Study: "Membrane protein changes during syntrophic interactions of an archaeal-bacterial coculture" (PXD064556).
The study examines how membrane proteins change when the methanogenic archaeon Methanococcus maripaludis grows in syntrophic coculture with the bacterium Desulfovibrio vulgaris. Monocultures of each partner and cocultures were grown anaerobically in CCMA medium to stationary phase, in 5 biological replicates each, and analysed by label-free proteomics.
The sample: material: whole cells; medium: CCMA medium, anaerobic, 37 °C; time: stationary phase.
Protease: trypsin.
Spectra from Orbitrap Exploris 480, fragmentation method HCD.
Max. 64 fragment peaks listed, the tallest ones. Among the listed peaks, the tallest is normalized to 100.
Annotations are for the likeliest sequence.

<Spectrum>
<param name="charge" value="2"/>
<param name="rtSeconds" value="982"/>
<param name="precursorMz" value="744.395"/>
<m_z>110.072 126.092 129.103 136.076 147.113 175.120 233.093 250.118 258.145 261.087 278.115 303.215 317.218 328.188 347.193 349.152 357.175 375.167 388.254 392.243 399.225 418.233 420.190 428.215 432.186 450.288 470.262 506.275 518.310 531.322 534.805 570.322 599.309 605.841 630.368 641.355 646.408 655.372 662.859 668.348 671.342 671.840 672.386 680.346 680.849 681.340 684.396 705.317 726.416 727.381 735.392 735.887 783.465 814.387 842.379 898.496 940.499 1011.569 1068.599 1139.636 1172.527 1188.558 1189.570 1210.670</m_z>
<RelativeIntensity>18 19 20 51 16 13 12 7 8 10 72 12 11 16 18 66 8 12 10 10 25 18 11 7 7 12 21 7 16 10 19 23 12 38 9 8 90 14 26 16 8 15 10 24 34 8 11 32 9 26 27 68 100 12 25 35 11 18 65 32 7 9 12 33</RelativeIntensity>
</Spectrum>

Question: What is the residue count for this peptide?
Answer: The peptide has 13 residues.

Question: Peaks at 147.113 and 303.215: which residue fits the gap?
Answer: The peaks are 156.102 apart, matching arginine (R) with residue mass 156.101.

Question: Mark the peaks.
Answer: 147.113 -> y1, 303.215 -> y2, 450.288 -> y3, 646.408 -> y5, 783.465 -> y6, 898.496 -> y7, 1011.569 -> y8, 1068.599 -> y9, 534.805 -> y9++, 1139.636 -> y10, 570.322 -> y10++, 1210.670 -> y11, 605.841 -> y11++, 662.859 -> y12++, 278.115 -> b2, 349.152 -> b3, 420.190 -> b4, 705.317 -> b7, 842.379 -> b8, 671.342 -> b12++, 129.103 -> y1-H2O, 261.087 -> b2-NH3, 250.118 -> a2, 814.387 -> a8, 735.392 -> prec-H2O++, 735.887 -> prec-NH3++, 357.175 -> int. AGLD, 110.072 -> Imm-H, 136.076 -> Imm-Y

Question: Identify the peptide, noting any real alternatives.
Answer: {"YNAAGLDHPVFRK": "99%"}